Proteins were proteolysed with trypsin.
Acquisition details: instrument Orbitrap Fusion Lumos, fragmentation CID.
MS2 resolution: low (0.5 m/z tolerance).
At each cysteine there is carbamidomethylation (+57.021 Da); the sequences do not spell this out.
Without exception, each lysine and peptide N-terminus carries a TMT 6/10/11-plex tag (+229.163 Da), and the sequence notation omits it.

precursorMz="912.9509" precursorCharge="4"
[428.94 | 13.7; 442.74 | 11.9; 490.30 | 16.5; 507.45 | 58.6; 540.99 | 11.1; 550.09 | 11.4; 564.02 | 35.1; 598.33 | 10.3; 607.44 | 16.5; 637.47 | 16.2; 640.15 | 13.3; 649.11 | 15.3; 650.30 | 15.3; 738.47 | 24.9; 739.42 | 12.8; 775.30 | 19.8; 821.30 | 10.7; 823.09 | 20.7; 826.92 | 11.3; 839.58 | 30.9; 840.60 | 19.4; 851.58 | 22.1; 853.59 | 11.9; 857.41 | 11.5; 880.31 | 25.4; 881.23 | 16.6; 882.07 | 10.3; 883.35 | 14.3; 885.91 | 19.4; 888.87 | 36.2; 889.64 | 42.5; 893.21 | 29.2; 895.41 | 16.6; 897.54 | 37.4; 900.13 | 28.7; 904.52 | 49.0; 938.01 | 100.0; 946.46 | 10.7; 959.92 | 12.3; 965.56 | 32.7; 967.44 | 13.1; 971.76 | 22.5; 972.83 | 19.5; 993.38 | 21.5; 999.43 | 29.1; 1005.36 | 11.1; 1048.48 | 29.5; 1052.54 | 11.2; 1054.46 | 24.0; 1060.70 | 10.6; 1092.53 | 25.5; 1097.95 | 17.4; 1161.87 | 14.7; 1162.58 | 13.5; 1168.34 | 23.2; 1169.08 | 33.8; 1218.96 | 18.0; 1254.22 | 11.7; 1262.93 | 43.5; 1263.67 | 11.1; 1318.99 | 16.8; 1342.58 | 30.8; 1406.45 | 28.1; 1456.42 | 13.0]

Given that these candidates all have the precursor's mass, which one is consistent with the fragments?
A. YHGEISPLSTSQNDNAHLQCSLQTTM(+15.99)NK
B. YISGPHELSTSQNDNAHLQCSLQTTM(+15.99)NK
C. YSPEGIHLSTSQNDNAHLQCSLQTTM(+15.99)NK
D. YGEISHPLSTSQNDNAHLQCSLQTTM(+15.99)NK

The peptide is YISGPHELSTSQNDNAHLQCSLQTTM(+15.99)NK (B). Totals of matched b and y ions: 22 for A, 25 for B, 22 for C and 22 for D.

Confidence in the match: 0.99
Labelled peaks: 442.74 -> b6^2, 490.30 -> y2, 507.45 -> b7^2, 540.99 -> y7^2, 564.02 -> b8^2, 607.44 -> b9^2, 637.47 -> y3, 738.47 -> y4, 739.42 -> y4 isotope, 839.58 -> y5, 840.60 -> y5 isotope, 853.59 -> y12^2, 857.41 -> b21^3, 888.87 -> y13^2 or b22-H2O^3, 946.46 -> y14^2, 967.44 -> y6, 1060.70 -> y16^2, 1097.95 -> b18^2, 1161.87 -> b19^2, 1168.34 -> y18^2, 1218.96 -> y19^2, 1318.99 -> y21^2, 1456.42 -> b24^2